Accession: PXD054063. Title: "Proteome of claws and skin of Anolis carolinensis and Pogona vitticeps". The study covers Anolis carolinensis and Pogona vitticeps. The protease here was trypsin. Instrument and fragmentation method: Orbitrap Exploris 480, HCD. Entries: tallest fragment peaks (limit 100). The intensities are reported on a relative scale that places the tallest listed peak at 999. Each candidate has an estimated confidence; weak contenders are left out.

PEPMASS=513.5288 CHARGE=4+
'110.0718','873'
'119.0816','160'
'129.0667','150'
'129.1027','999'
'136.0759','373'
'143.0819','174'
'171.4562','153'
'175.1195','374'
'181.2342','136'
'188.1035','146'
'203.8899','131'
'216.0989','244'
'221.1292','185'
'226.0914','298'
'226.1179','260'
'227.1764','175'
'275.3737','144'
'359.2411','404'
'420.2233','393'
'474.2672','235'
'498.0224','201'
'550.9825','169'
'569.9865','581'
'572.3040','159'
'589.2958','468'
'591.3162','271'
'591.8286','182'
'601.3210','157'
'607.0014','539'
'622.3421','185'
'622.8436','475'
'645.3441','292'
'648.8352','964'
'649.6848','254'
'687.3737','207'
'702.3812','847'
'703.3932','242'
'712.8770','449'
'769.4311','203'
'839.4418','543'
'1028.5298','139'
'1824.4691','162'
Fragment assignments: y1 at 175.12; y3 at 359.24; y4 at 474.27; y5 at 589.30; y6 at 702.38; y7 at 839.44; y7^2 at 420.22; y10^2 at 591.32; y11^2 at 648.84; y12^2 at 712.88; y13^2 at 769.43; y14^3 at 550.98; y15^3 at 569.99; b2 at 216.10; a2 at 188.10; internal IL at 227.18; imm H at 110.07
Call: NTQGILKDTQLHLDDALR (50%); else NTQGLLKDTQLHLDDALR (50%)
Precursor neutral mass: 2050.086 Da